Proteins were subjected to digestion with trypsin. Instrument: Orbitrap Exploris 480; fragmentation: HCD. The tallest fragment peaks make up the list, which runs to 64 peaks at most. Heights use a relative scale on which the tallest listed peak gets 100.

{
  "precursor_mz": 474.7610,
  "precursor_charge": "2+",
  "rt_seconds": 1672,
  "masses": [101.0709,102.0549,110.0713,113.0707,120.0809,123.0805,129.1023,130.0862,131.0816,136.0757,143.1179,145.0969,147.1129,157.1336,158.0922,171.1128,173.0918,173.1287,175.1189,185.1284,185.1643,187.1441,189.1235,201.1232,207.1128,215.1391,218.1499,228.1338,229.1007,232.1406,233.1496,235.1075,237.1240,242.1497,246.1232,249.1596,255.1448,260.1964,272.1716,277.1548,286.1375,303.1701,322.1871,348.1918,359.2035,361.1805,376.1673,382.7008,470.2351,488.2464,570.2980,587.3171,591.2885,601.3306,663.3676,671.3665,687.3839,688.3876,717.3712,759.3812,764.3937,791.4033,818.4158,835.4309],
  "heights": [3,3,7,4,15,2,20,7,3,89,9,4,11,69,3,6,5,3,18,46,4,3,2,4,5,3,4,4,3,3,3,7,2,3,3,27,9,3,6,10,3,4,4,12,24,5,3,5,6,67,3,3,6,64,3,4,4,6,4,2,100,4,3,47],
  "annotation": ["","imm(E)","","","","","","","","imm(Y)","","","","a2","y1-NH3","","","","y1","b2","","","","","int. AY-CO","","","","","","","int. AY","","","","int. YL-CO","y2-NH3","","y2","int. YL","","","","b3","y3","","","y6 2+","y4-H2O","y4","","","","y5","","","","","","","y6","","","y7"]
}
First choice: LAYLESPR (99%)
Modifications: none
Formula: C43H69N11O13
Calculated mass: 947.5076 Da
Intensity explained: 75%
Observed mass: 947.507 Da
Order not fixed by the main ion series: none